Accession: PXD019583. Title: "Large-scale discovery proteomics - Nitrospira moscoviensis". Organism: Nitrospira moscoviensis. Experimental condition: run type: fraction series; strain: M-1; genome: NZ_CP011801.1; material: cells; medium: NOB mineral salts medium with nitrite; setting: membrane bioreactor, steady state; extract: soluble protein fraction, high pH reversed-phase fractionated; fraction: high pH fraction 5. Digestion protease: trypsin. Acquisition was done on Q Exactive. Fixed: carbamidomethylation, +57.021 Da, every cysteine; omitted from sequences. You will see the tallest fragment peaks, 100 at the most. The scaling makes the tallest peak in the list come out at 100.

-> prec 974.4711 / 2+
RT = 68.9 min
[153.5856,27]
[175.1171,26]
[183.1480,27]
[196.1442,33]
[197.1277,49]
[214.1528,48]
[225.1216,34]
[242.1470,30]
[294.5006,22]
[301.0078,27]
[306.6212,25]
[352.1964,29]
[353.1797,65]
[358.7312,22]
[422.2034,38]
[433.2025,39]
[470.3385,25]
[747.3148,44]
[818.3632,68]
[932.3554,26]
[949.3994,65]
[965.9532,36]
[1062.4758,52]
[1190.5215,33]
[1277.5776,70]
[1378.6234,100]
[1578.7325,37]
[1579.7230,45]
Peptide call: QLQSLTSQLMAAQDEER
Chance of being right: 0.99
Molecular formula: C79H134N24O31S
Theoretical neutral mass: 1946.9368 Da
Matched intensity: 74%
Bond coverage: 11 of 16
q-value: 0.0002
Order not fixed by the main ion series: Q1-L2, S4-L5, A12-D14
Explained peaks: 175.1171 -> y1 +R | 433.2025 -> y3 +EE | 747.3148 -> y6 +AQD | 818.3632 -> y7 +A | 949.3994 -> y8 +M | 1062.4758 -> y9 +L | 1190.5215 -> y10 +Q | 1277.5776 -> y11 +S | 1378.6234 -> y12 +T | 1578.7325 -> y14 +SL | 242.1470 -> b2 +QL | 932.3554 -> y8-NH3 | 225.1216 -> b2-NH3 | 352.1964 -> b3-H2O | 353.1797 -> b3-NH3 | 214.1528 -> a2 | 965.9532 -> precursor-NH3 2+ | 1579.7230 -> y14 isotope